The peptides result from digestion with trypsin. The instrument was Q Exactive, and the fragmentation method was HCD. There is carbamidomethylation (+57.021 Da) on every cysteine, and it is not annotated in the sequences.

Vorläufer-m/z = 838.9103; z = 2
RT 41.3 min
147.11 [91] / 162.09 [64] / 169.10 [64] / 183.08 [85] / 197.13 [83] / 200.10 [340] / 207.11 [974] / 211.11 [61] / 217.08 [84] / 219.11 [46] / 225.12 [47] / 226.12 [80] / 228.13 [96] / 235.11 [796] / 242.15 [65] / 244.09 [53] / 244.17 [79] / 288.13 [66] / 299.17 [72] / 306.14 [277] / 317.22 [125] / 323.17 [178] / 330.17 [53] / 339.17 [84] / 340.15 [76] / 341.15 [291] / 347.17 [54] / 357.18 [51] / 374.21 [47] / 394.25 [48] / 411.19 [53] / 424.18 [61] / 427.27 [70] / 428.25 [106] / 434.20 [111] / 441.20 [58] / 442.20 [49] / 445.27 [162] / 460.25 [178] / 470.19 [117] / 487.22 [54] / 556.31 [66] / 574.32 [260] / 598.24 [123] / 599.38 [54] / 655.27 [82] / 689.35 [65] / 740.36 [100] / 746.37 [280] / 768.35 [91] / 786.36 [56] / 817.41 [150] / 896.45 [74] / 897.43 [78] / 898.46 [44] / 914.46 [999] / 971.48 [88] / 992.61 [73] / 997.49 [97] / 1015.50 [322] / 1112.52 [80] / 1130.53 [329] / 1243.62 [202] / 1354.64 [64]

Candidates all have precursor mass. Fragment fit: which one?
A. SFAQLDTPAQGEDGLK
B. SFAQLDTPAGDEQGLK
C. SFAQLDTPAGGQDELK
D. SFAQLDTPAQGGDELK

B

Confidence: 0.99
Fragment annotation: y1+ (147.11); int. PA (169.10); int. AQ (200.10); a2+ (207.11); int. DT (217.08); int. FA (219.11); int. PAG (226.12); b2+ (235.11); int. QL (242.15); int. AGD (244.09); b3-H2O+ (288.13); int. QGL (299.17); b3+ (306.14); y3+ (317.22); int. LDT (330.17); int. PAGD (341.15); int. FAQ (347.17); int. QLD (357.18); y4-H2O+ (427.27); y4-NH3+ (428.25); b4+ (434.20); y4+ (445.27); int. FAQL (460.25); int. PAGDE (470.19); y5-H2O+ (556.31); y5+ (574.32); y6+ (689.35); y7+ (746.37); y8+ (817.41); y9-H2O+ (896.45); y9-NH3+ (897.43); y9+ (914.46); y10-H2O+ (997.49); y10+ (1015.50); y11-H2O+ (1112.52); y11+ (1130.53); y12+ (1243.62); y13-NH3+ (1354.64)